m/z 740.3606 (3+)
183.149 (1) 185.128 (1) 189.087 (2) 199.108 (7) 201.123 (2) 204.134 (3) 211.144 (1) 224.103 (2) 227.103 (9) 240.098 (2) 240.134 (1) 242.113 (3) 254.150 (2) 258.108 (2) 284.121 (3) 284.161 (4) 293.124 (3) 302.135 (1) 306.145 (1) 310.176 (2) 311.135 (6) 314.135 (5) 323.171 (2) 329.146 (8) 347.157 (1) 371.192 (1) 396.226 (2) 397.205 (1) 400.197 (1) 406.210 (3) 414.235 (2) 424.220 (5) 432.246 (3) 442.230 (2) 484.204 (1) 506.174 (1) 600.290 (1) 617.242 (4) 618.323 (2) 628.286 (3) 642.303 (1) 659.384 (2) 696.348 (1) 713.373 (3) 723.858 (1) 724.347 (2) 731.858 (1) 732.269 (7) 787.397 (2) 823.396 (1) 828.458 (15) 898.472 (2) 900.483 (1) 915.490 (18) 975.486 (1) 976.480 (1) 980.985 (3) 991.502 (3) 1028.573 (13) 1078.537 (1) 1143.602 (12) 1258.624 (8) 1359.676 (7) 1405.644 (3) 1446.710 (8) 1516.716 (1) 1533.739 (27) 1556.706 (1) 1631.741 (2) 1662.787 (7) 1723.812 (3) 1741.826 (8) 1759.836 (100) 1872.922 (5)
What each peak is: y2 +GK = 204.134; y5 +REE = 618.323; y7 +PL = 828.458; y8 +S = 915.490; y9 +I = 1028.573; y10 +D = 1143.602; y11 +D = 1258.624; y12 +T = 1359.676; y13 +S = 1446.710; y13^2+ = 723.858; y14 +S = 1533.739; y15 +E = 1662.787; y16 +P = 1759.836; y17 +L = 1872.922; b4 = 347.157; y8-NH3 = 898.472; y14-NH3 = 1516.716; y16-H2O = 1741.826; b3-H2O = 242.113; b4-H2O = 329.146; b5-H2O = 442.230; int LP-CO = 183.149; int ST = 189.087; int PE-CO = 199.108; int SL = 201.123; int LP = 211.144; int PE = 227.103; int PES = 314.135; int PESSTD = 617.242
What it could be:
- ASTSLPESSTDDISPLREEGK [very strong]
PTMs: none
Precursor mass error: -0.1 ppm
Taxon: Saccharomyces cerevisiae
Precursor neutral mass: 2218.060 Da
Residues whose order the peaks leave open: A1-S4, P15-L16, R17-E19, G20-K21

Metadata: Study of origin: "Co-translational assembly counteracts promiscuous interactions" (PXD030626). In terms of species, the sample is from Saccharomyces cerevisiae. Sample details: material: affinity pull-down eluate. Digestion: trypsin. Data acquired on Orbitrap Fusion Lumos. Peaks come from MaxQuant's processed lists, in which most multiply charged fragments are given as 1+.